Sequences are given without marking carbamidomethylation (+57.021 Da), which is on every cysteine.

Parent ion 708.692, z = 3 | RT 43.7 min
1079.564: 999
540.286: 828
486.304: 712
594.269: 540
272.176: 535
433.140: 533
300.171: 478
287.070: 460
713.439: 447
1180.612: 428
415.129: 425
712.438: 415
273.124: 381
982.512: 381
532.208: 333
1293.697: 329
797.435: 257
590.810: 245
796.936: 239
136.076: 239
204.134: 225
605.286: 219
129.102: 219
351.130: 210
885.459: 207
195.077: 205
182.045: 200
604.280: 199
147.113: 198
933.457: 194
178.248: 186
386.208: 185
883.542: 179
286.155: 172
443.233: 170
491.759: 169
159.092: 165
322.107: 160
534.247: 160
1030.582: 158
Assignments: 147.113: y1 +K | 486.304: y4 +PNK | 885.459: y7 +HFD | 443.233: y7++ | 982.512: y8 +P | 491.759: y8++ | 1079.564: y9 +P | 540.286: y9++ | 1180.612: y10 +T | 590.810: y10++ | 1293.697: y11 +I | 796.936: y13++ +WI | 433.140: b3 +(ac)-DM(ox)Q | 532.208: b4 +V | 129.102: y1-H2O | 287.070: b2-H2O | 415.129: b3-H2O | 272.176: internal WI-CO | 286.155: internal VW | 300.171: internal WI | 594.269: internal PPHFD | 159.092: immonium W | 797.435: y13++ iso1
Possible sequences:
1. (ac)-DM(ox)QVWIITPPHFDPNKK [likely]

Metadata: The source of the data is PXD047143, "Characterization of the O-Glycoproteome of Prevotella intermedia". The biological material was derived from Prevotella intermedia ATCC 25611 = DSM 20706. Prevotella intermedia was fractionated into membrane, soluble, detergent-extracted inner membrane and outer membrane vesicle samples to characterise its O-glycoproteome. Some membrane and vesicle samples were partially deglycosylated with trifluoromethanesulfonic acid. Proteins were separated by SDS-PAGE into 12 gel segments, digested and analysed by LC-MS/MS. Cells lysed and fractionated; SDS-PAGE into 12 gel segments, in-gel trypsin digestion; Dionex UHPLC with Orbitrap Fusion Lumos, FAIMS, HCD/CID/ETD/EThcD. Recorded for this sample: strain: ATCC 25611. Protein cleavage by trypsin. Note that the instrument was Orbitrap Fusion Lumos.